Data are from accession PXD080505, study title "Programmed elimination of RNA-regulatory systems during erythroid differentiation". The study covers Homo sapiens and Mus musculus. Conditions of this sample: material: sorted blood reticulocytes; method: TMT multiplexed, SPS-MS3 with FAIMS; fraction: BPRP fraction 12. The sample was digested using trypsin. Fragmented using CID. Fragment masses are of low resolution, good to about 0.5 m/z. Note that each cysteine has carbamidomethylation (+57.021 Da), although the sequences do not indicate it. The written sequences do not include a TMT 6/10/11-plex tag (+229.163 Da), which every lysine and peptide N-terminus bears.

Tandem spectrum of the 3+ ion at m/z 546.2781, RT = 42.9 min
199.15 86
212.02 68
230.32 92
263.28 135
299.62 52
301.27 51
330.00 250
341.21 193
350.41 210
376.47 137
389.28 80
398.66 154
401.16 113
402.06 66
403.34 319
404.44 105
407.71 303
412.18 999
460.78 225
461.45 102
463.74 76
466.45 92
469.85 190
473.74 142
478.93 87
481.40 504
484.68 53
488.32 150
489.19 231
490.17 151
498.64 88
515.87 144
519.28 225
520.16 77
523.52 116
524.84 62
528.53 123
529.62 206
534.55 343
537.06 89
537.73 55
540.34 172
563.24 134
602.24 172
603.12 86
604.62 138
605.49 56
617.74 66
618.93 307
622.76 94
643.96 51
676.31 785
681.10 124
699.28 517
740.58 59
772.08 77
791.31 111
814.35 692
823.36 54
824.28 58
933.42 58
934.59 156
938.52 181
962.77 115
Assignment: VFSLM(ox)DPNSPER (99%)
Precursor mass error: -0.3 ppm
Bond coverage: 7 of 11
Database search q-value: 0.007
Fragment matches: 401.16 y3, 488.32 y4, 602.24 y5, 699.28 y6, 350.41 y6^2+, 814.35 y7, 407.71 y7^2+, 481.40 y8^2+, 537.73 y9^2+, 563.24 b3, 676.31 b4, 823.36 b5, 412.18 b5^2+, 938.52 b6, 469.85 b6^2+, 618.93 b9^2+, 460.78 b6-H2O^2+, 301.27 a1, 540.34 prec-H2O^3+, 603.12 y5 iso1